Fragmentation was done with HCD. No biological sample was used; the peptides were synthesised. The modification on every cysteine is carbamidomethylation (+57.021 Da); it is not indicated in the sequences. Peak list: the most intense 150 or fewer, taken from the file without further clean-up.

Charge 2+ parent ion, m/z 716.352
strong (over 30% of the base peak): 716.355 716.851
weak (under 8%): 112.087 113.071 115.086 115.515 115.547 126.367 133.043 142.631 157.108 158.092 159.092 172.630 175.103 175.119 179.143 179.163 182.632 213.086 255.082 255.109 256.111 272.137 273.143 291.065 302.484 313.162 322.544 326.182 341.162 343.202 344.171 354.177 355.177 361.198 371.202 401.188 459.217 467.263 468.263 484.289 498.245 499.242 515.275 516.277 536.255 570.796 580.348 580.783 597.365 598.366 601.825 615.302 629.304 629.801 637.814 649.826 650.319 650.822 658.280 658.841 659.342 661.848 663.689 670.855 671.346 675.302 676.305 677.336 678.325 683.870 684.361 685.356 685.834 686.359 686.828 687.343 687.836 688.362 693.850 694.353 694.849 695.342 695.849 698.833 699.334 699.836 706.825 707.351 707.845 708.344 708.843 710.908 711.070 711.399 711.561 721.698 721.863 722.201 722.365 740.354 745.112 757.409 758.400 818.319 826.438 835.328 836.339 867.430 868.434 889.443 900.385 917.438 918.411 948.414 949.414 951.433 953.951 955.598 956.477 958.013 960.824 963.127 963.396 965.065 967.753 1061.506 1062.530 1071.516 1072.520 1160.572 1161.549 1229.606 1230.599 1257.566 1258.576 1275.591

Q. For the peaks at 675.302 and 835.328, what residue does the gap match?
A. The gap amounts to 160.026; the matching residue is cysteine (C) with carbamidomethylation at residue mass 160.031.

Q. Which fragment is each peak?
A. 175.119 -> y1 | 361.198 -> y2 | 515.275 -> y4 | 675.302 -> y5 | 835.328 -> y6 | 948.414 -> y7 | 1061.506 -> y8 | 1160.572 -> y9 | 580.783 -> y9++ | 658.841 -> y10++ | 272.137 -> b2 | 371.202 -> b3 | 484.289 -> b4 | 597.365 -> b5 | 757.409 -> b6 | 917.438 -> b7 | 459.217 -> b7++ | 1071.516 -> b9 | 536.255 -> b9++ | 1257.566 -> b10 | 629.304 -> b10++ | 157.108 -> y1-H2O | 158.092 -> y1-NH3 | 344.171 -> y2-NH3 | 401.188 -> y3-NH3 | 498.245 -> y4-NH3 | 658.280 -> y5-NH3 | 818.319 -> y6-NH3 | 650.319 -> y10-NH3++ | 255.109 -> b2-NH3 | 354.177 -> b3-NH3 | 467.263 -> b4-NH3 | 580.348 -> b5-NH3 | 889.443 -> a7 | 707.351 -> p-H2O++ | 707.845 -> p-NH3++ | 716.355 -> p++ | 341.162 -> int(PGW) | 112.087 -> imm(R-NH3) | 133.043 -> imm(C(cam)) | 159.092 -> imm(W) | 256.111 -> b2-NH3 iso1 | 273.143 -> b2 iso1 | 355.177 -> b3-NH3 iso1 | 468.263 -> b4-NH3 iso1 | 516.277 -> y4 iso1 | 598.366 -> b5 iso1 | 629.801 -> b10++ iso1 | 650.822 -> y10-NH3++ iso1 | 659.342 -> y10++ iso1 | 676.305 -> y5 iso1 | 708.344 -> p-NH3++ iso1 | 708.843 -> p-NH3++ iso2 | 716.851 -> p++ iso1 | 949.414 -> y7 iso1 | 1072.520 -> b9 iso1 | 1258.576 -> b10 iso1

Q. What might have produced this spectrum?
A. DRVLLCCPGWR (99%)

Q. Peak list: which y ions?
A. y1, y2, y4, y5, y6, y7, y8, y9 and y10.